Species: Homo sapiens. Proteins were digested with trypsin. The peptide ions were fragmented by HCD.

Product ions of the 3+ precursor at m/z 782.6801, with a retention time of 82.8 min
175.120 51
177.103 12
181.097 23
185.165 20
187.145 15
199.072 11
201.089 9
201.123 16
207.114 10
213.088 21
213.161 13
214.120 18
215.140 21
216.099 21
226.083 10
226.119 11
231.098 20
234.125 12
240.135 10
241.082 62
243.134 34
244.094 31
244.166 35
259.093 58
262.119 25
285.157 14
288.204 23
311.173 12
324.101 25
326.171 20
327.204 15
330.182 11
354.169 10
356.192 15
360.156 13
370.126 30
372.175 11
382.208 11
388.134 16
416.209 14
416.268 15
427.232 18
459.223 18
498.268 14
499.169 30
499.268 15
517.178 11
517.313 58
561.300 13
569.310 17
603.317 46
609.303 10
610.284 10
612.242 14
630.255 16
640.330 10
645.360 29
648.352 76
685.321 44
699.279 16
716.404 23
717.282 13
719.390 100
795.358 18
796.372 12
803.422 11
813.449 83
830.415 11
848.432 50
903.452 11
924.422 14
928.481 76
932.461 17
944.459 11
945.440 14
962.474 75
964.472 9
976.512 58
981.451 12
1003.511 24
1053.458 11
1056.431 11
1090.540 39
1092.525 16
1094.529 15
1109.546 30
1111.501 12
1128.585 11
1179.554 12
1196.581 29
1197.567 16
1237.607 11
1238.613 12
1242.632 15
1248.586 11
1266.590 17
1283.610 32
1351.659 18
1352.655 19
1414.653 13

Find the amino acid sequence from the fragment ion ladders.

Precursor m/z 782.6801 at 3+ works out to 2345.018 Da neutral mass.

y ladder, starting at 19.018 for water plus a proton, read from the C-terminus:
y1 175.120: +156.102 = R
y2 288.204: +113.084 = L/I
y3 416.268: +128.064 = Q
y4 517.313: +101.045 = T
y5 648.352: +131.039 = M
y6 719.390: +71.038 = A
y7 848.432: +129.042 = E
y8 962.474: +114.042 = N
y9 1109.546: +147.072 = F
y10 1196.581: +87.035 = S
y11 1283.610: +87.029 = S
y12 1414.653: +131.043 = M
From the last y ion to the whole peptide (MH+): 931.37 = an unresolved gap

b ions in order from the N-terminus, measured from a proton (1.007):
b2 259.093: +258.086 = a gap consistent with E + E
b3 388.134: +129.041 = E
b4 517.178: +129.044 = E

b 517.178 plus y 1414.653 differs from the neutral mass plus two protons by 415.20 = an unresolved gap

These singly charged ions give only part of the sequence: [258.086 Da]EE[415.20 Da]MSSFNEAMTQLR. L stands for leucine or isoleucine, which have the same mass.

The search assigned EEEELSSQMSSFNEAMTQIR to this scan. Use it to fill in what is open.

258.086 Da is EE, whose residues add up to 258.085.
415.20 Da is LSSQ, whose residues add up to 415.207.
Peptide mass: 2345.015 Da (calculated).

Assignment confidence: almost certain
Interpreted peaks: y1 = 175.120; internal EA = 201.089; internal LS = 201.123; internal EL-CO = 215.140; internal SQ = 216.099; internal NE-H2O = 226.083; a2 = 231.098; internal FN-CO = 234.125; b2-H2O = 241.082; internal EL = 243.134; internal NE = 244.094; b2 = 259.093; internal FN = 262.119; y2 = 288.204; internal EEL-H2O = 354.169; b3-H2O = 370.126; internal EEL = 372.175; b3 = 388.134; y7-NH3^2+ = 416.209; y3 = 416.268; b4-H2O = 499.169; b4 = 517.178; y4 = 517.313; y5 = 648.352; b6-H2O = 699.279; y6 = 719.390; y7-H2O = 830.415; y7 = 848.432; y8-H2O = 944.459; y8-NH3 = 945.440; y8 = 962.474; y9-NH3 = 1092.525; y9 = 1109.546; y10-NH3 = 1179.554; y10 = 1196.581; y11-NH3 = 1266.590; y11 = 1283.610; y12 = 1414.653